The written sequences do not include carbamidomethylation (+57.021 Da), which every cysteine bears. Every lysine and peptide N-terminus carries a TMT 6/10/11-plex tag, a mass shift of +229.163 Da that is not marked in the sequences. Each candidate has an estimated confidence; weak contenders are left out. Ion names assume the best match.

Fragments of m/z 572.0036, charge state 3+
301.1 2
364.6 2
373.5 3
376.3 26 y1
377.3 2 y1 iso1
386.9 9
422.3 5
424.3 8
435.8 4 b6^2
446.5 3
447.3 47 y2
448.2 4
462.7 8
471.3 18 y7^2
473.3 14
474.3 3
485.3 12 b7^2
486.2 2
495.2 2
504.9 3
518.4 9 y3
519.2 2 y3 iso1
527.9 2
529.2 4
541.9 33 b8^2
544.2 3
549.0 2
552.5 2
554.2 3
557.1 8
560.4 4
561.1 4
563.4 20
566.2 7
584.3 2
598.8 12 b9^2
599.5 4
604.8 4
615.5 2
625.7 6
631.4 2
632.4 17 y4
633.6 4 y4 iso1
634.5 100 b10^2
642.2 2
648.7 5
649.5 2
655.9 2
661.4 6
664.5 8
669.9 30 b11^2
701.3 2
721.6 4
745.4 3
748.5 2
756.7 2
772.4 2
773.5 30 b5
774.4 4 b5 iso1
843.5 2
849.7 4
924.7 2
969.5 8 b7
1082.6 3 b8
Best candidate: DMPSIPVLNAAK - 99%
Elemental formula: C71[13C]8H134N16[15N]2O21S; Monoisotopic mass: 1712.9901 Da; Matched intensity: 65%; Protein match: Calmodulin-regulated spectrin-associated protein 2 (CAMSAP2, Q08AD1); Organism: Homo sapiens; Stretches of unproven order: D1-I5

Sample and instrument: Species: Homo sapiens. Peptides were generated by digestion with trypsin. The instrument was Orbitrap Fusion Lumos, and the fragmentation method was CID. Fragment m/z values are accurate only to about 0.5.